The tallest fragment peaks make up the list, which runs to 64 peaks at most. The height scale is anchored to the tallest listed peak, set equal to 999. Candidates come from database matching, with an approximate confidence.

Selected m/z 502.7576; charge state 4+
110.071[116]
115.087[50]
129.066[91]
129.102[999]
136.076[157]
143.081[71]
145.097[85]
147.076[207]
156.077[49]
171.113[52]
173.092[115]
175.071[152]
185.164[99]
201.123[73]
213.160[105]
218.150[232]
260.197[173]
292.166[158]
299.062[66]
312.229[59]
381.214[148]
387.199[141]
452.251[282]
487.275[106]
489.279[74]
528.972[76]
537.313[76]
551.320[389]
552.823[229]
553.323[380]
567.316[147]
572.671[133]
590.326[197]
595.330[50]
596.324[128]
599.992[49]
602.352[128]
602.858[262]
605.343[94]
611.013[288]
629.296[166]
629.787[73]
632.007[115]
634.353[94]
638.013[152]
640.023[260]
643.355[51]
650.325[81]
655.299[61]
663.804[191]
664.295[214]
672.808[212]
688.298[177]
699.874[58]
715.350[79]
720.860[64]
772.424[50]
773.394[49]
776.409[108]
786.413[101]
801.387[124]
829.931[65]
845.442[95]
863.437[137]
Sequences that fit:
- ATGNDRKEAAENSLVAYKA (prob. 0.90)
PTMs: none | Molecular formula: C84H138N26O31 | Monoisotopic mass: 2007.0021 Da | Precursor error: -0.4 ppm | Intensity explained: 24% | Protein match: 14-3-3 protein epsilon (YWHAE, P62258) | Neutral mass: 2007.001 Da | Residues the ladder does not order: A1-T2, G3-N12, K18-A19
What each peak is: y2 (218.150), y3 (381.214), y4 (452.251), y5 (551.320), b2 (173.092), b12^2 (629.296), b13^2 (672.808), y2-17 (201.123), b13-18^2 (663.804), b13-17^2 (664.295), a2 (145.097), immonium Y (136.076)

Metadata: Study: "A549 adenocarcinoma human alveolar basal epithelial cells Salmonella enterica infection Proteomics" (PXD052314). The study covers Escherichia coli and Homo sapiens. Sample conditions: strain: A549; material: cells. No enzymatic digestion preceded the measurement of these peptides. The measurements used Orbitrap Exploris 480 as the mass spectrometer and HCD for fragmentation.